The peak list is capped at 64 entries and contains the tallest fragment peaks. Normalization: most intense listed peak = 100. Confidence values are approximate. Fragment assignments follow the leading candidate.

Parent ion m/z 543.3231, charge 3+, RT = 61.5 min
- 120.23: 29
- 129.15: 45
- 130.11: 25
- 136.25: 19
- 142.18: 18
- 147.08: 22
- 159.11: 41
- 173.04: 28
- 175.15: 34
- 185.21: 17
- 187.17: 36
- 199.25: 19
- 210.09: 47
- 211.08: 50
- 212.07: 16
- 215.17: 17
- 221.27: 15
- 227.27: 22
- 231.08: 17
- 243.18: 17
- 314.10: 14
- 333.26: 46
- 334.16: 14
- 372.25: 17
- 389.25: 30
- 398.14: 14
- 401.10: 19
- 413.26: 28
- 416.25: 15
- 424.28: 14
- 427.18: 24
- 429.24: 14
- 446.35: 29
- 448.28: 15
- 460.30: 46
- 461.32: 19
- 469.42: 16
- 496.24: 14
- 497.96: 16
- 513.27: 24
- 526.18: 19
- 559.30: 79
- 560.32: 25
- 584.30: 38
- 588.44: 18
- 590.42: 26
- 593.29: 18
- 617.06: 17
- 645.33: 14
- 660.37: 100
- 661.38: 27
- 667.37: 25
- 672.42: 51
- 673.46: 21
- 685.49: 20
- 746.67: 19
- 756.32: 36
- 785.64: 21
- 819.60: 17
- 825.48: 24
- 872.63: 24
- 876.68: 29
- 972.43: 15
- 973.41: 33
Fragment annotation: 129.15 [y1-H2O+], 147.08 [y1+], 159.11 [immonium W], 333.26 [y2+], 398.14 [b3+], 413.26 [b8-H2O++], 429.24 [y3-NH3+], 446.35 [y3+], 496.24 [b4-NH3+], 513.27 [b4+], 559.30 [y4+], 560.32 [y4+ M+1], 584.30 [b5+], 667.37 [b6-H2O+], 672.42 [y5+], 673.46 [y5+ M+1], 756.32 [b7+], 785.64 [y6+], 872.63 [y7+]
Ranked matches:
* IRQDATASLILLWK (prob. 0.99)
Elemental formula: C75H126N20O20
Calculated monoisotopic mass: 1626.9457 Da
Precursor mass error: +1.1 ppm
Share of listed intensity explained: 36%
From protein: Delta and Notch-like epidermal growth factor-related receptor (DNER, Q8NFT8)
Taxon: Homo sapiens
Measured neutral mass: 1626.947 Da
Order not shown by the fragments: I1-Q3, T6-A7

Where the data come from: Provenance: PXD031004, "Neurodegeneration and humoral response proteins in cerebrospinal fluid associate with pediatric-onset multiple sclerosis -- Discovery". The specimen is from Homo sapiens. Conditions of this sample: material: cerebrospinal fluid; time: first demyelinating attack. Protein digestion was performed with trypsin. The spectra were recorded on Orbitrap Fusion. Fragment masses are of low resolution, good to about 0.5 m/z.